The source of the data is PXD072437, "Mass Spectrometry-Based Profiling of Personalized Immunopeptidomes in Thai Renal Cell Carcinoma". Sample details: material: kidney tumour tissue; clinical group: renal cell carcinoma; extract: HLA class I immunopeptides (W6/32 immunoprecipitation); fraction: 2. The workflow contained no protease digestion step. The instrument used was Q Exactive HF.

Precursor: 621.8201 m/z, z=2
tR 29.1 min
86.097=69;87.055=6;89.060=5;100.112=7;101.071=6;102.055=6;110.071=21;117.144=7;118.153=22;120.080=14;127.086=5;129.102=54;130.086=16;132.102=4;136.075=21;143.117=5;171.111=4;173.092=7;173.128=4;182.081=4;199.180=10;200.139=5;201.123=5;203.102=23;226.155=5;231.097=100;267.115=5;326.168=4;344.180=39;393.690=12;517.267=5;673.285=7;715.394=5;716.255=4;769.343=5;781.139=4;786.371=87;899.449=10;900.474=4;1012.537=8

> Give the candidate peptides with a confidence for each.
TELLPGDRDNL 0.99

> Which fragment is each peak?
- immonium L/I, 86.097
- immonium N, 87.055
- immonium E, 102.055
- y1, 132.102
- a2, 203.102
- b2, 231.097
- b3-H2O, 326.168
- b3, 344.180
- y7^2, 393.690
- y4, 517.267
- y7-NH3, 769.343
- y7, 786.371
- y8, 899.449
- y9, 1012.537

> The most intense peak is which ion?
m/z: 231.097 | Ion: b2 | Description: the first 2 residues (TE), charge 1+

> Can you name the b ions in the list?
b2 and b3.

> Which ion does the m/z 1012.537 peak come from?
m/z: 1012.537 | Ion: y9 | Description: the last 9 residues (LLPGDRDNL), charge 1+